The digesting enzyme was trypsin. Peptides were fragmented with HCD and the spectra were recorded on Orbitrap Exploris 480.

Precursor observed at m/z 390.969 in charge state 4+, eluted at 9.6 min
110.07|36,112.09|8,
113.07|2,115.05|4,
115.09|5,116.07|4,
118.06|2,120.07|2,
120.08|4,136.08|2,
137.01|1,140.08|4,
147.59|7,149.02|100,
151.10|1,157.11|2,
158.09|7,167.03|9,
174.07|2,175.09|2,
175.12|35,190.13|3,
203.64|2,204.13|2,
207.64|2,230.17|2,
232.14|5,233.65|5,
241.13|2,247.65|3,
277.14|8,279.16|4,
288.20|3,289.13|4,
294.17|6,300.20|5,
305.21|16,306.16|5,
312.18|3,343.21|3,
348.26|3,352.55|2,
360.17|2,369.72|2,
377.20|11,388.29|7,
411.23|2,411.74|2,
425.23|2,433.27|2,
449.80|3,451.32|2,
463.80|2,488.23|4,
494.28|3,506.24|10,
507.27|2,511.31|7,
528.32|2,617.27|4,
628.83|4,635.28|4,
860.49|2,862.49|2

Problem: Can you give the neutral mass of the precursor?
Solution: Subtract 1.00728 from the m/z and multiply the result by 4: 1559.847 Da.

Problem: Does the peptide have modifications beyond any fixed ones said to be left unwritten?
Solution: Yes: a TMTpro tag on K5.

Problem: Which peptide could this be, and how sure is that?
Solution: HRISK[TMTpro]EEAMR (high, 99%)

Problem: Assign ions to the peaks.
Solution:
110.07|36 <imm. H>,112.09|8 <imm. R-NH3>,
113.07|2 <n/a>,115.05|4 <n/a>,
115.09|5 <n/a>,116.07|4 <n/a>,
118.06|2 <n/a>,120.07|2 <n/a>,
120.08|4 <n/a>,136.08|2 <n/a>,
137.01|1 <n/a>,140.08|4 <n/a>,
147.59|7 <b2^2>,149.02|100 <n/a>,
151.10|1 <n/a>,157.11|2 <y1-H2O>,
158.09|7 <y1-NH3>,167.03|9 <n/a>,
174.07|2 <n/a>,175.09|2 <n/a>,
175.12|35 <y1>,190.13|3 <n/a>,
203.64|2 <n/a>,204.13|2 <b3^2>,
207.64|2 <n/a>,230.17|2 <n/a>,
232.14|5 <n/a>,233.65|5 <n/a>,
241.13|2 <n/a>,247.65|3 <b4^2>,
277.14|8 <b2-NH3>,279.16|4 <n/a>,
288.20|3 <n/a>,289.13|4 <y2-NH3>,
294.17|6 <b2>,300.20|5 <n/a>,
305.21|16 <tag ion>,306.16|5 <y2>,
312.18|3 <n/a>,343.21|3 <n/a>,
348.26|3 <n/a>,352.55|2 <b6^3>,
360.17|2 <y3-NH3>,369.72|2 <n/a>,
377.20|11 <y3>,388.29|7 <n/a>,
411.23|2 <n/a>,411.74|2 <n/a>,
425.23|2 <n/a>,433.27|2 <n/a>,
449.80|3 <n/a>,451.32|2 <n/a>,
463.80|2 <b5^2>,488.23|4 <y4-H2O>,
494.28|3 <b4>,506.24|10 <y4>,
507.27|2 <n/a>,511.31|7 <n/a>,
528.32|2 <b6^2>,617.27|4 <n/a>,
628.83|4 <n/a>,635.28|4 <y5>,
860.49|2 <n/a>,862.49|2 <n/a>

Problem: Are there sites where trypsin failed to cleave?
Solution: 2 missed, following R2 and K5.

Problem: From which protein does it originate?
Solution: Large ribosomal subunit protein uL5 (RPL11, P62913), residues 155 to 164.

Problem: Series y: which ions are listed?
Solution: y1, y2, y3, y4 and y5.